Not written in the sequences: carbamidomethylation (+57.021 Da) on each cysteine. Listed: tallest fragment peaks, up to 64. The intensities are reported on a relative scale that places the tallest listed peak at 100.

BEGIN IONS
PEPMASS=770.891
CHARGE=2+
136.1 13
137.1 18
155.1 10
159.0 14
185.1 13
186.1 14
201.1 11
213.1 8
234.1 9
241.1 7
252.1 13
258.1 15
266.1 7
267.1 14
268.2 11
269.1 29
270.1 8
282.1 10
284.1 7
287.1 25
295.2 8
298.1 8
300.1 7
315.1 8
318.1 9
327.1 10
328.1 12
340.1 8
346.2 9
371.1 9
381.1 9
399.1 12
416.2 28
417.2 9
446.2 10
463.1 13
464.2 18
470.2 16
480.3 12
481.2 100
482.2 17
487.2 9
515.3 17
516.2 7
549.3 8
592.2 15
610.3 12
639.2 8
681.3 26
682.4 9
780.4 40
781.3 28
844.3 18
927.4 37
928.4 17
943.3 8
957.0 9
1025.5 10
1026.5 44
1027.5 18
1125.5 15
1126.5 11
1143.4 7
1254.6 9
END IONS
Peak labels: 155.1 -> y_1 | 481.2 -> y_4 | 610.3 -> y_5 | 681.3 -> y_6 | 780.4 -> y_7 | 927.4 -> y_8 | 1026.5 -> y_9 | 1125.5 -> y_10 | 159.0 -> b_2 | 287.1 -> b_3 | 416.2 -> b_4 | 515.3 -> b_5 | 137.1 -> y_1-H2O | 252.1 -> y_2-NH3 | 592.2 -> y_5-H2O | 399.1 -> b_4-NH3 | 487.2 -> a_5 | 269.1 -> y_2 or b_3-H2O | 464.2 -> y_4-NH3 or y_8 2+ | 1254.6 -> y_11 or b_12-H2O | 417.2 -> b_4 isotope | 482.2 -> y_4 isotope | 516.2 -> b_5 isotope | 682.4 -> y_6 isotope | 928.4 -> y_8 isotope | 1027.5 -> y_9 isotope | 1126.5 -> y_10 isotope
Peptide call: TGQEVVFVAEPDNK[+8.0142]
Conf.: near certain, 99%
Competing matches: n/a
Chemical formula: C61[13C]6H105N15[15N]2O24; Calculated monoisotopic mass: 1539.7660 Da; Organism: Homo sapiens; Precursor neutral mass: 1539.767 Da; Order not shown by the fragments: T1-G2, P11-N13

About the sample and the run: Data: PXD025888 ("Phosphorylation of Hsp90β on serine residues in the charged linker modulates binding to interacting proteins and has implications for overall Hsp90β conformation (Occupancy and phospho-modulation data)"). The sample was obtained from Homo sapiens. The instrument used was Orbitrap Fusion. Fragment masses are of low resolution, good to about 0.5 m/z.